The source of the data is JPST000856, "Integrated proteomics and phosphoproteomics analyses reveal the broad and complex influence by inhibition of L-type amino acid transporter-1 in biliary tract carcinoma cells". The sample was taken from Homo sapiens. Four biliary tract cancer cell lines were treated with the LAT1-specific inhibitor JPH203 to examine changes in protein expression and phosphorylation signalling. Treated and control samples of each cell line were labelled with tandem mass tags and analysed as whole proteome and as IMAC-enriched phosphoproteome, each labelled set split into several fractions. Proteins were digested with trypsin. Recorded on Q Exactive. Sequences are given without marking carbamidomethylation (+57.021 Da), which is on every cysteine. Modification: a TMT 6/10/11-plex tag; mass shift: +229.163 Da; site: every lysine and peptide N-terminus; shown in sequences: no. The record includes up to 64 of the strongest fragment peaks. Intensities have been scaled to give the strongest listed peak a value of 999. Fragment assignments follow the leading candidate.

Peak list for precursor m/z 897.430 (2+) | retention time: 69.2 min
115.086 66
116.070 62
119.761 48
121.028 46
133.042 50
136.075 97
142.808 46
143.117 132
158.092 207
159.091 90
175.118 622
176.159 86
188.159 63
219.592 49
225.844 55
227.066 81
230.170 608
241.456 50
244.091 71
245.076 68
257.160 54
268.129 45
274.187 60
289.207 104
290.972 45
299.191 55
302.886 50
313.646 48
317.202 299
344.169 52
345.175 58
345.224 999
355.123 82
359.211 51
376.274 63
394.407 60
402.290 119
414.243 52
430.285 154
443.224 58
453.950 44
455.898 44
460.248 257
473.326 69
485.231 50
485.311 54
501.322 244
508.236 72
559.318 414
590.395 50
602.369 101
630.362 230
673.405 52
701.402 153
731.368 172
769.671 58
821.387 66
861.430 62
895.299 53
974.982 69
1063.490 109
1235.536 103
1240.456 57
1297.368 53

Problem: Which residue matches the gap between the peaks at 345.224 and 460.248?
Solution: A gap of 115.024 fits asparagine (N) with deamidation, residue mass 115.027.

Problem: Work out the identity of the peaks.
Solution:
175.118,y1 +R
274.187,y2 +V
345.224,y3 +A
460.248,y4 +N(deam)
559.318,y5 +V
731.368,y7 +GD
317.202,b1 +S
430.285,b2 +L
501.322,b3 +A
630.362,b4 +E
701.402,b5 +A
861.430,b6 +C
1063.490,b8 +SD
1235.536,b10 +GD
158.092,y1-NH3
257.160,y2-NH3
443.224,y4-NH3
289.207,a1
402.290,a2
473.326,a3
602.369,a4
673.405,a5
133.042,immonium C(cam)
230.170,intact tag

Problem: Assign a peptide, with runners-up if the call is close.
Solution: SLAEACSDGDVN(deam)AVR, probability 99%

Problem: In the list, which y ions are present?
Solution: y1, y2, y3, y4, y5 and y7.

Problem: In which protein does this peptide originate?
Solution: Ankyrin repeat and KH domain-containing protein 1 (ANKHD1, Q8IWZ3), residues 208 to 222.

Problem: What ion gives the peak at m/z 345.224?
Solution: Ion y3 is the peak at m/z 345.224: the last 3 residues (AVR), charge 1+.

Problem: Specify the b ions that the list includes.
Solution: b1, b2, b3, b4, b5, b6, b8 and b10.